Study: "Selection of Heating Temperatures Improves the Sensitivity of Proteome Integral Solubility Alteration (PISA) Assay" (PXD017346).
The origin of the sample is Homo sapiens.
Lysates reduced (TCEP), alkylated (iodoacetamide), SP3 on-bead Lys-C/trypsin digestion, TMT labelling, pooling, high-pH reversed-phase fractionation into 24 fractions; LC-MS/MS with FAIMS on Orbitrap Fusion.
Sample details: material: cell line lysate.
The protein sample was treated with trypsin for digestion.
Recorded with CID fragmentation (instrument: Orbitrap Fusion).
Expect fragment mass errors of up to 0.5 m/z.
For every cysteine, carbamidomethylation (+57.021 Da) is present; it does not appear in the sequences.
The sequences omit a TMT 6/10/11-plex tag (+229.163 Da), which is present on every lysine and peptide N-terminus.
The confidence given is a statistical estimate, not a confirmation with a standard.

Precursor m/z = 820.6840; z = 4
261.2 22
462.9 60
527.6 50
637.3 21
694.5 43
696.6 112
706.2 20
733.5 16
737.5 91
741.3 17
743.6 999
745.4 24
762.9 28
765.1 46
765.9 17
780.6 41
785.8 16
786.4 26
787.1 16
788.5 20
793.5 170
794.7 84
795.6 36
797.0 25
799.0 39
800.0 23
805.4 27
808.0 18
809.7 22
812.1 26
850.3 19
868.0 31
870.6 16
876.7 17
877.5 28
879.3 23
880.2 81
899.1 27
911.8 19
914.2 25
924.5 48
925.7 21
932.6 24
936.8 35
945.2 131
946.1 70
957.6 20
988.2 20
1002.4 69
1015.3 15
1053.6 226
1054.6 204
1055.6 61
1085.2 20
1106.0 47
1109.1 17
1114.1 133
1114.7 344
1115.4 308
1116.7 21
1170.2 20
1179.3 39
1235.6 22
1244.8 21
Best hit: FFIGVMEPQLMQTSEMGILTSTALLHR - high, 90%
Modifications: only the fixed ones
Molecular formula: C144[13C]4H240N35[15N]O41S3
Monoisotopic mass: 3278.7068 Da
Protein match: FHF complex subunit HOOK interacting protein 2A (FHIP2A, Q5W0V3)
Location: 390-416
Observed mass: 3278.707 Da
Stretches of unproven order: F1-I3, P8-L10, M11-T13, S14-R27
Peaks accounted for: {"1053.6": "b7", "793.5": "b5", "1114.1": "y20²⁺", "945.2": "y17²⁺", "696.6": "b10²⁺", "737.5": "y20-NH3³⁺ or y20-H2O³⁺", "794.7": "b5 iso1", "924.5": "b6", "765.1": "y14²⁺", "694.5": "b4", "925.7": "b6 iso1", "637.3": "b3"}